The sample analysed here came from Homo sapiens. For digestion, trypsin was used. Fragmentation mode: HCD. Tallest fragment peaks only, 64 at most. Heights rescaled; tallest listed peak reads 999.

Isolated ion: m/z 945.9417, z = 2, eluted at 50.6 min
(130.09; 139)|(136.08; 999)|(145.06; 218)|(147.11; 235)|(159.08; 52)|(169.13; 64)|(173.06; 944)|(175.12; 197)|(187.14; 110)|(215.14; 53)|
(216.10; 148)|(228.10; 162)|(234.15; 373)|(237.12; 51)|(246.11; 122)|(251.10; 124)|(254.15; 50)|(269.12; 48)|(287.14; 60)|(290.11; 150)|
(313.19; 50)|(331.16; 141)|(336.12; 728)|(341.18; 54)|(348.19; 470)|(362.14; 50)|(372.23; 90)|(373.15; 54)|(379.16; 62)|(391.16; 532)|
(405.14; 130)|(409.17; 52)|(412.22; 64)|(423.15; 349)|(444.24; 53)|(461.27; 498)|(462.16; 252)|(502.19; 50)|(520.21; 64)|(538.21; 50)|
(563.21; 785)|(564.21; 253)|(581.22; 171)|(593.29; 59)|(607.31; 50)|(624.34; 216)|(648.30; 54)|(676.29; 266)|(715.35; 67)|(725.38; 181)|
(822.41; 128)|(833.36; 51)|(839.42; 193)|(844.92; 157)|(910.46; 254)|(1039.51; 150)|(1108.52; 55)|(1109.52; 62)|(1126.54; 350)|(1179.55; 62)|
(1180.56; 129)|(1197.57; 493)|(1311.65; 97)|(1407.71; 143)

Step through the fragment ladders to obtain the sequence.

The precursor ion (m/z 945.9417, charge 2+) has a neutral mass of 1889.869 Da.

The y-ion series, read from the C-terminus, with a start of 19.018 (water plus a proton):
y1 147.11: +128.09 = K
y2 234.15: +87.04 = S
y3 348.19: +114.04 = N
y4 461.27: +113.08 = L/I
y5 624.34: +163.07 = Y
y6 725.38: +101.04 = T
y7 839.42: +114.04 = N
y8 910.46: +71.04 = A
y9 1039.51: +129.05 = E
y10 1126.54: +87.03 = S
y11 1197.57: +71.03 = A
Beyond the last y ion, up to the whole peptide (MH+): 693.31 = an unresolved gap

b series, N-terminal residue first, counted from a proton (1.007):
b? 173.06: +172.05 = a mass that would fit D + G
b? 336.12: +163.06 = Y
b? 423.15: +87.03 = S
b? 581.22: +158.07 = a mass that would fit A + S, or G + T

b 581.22 plus y 1197.57 differs from the neutral mass plus two protons by 113.09 = L/I

These singly charged ions give only part of the sequence: [172.05]YS[158.07]LASEANTYLNSK. I and L are not distinguished.

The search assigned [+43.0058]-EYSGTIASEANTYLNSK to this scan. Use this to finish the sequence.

- [+43.0058]-E: calculated 172.048, observed 172.05
- GT: calculated 158.069, observed 158.07
Total: 1889.864 Da calculated, 1889.869 Da from the precursor.

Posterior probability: 99%
Annotation: y1-NH3 at 130.09, Y immonium at 136.08, a1 at 145.06, y1 at 147.11, int(GT) at 159.08, b1 at 173.06, int(TI-CO) at 187.14, int(TI) at 215.14, int(NT) at 216.10, int(SGT-H2O) at 228.10, y2 at 234.15, int(SGT) at 246.11, int(YS) at 251.10, int(ANT-H2O) at 269.12, int(ANT) at 287.14, y3-NH3 at 331.16, b2 at 336.12, y3 at 348.19, int(NTY) at 379.16, b3-H2O at 405.14, int(YSGT) at 409.17, b3 at 423.15, y4-NH3 at 444.24, y4 at 461.27, b4-H2O at 462.16, b5-H2O at 563.21, b5 at 581.22, y5-NH3 at 607.31, y5 at 624.34, b6-H2O at 676.29, y6 at 725.38, y7-NH3 at 822.41, y7 at 839.42, y8 at 910.46, y9 at 1039.51, y10-H2O at 1108.52, y10-NH3 at 1109.52, y10 at 1126.54, y11-H2O at 1179.55, y11-NH3 at 1180.56, y11 at 1197.57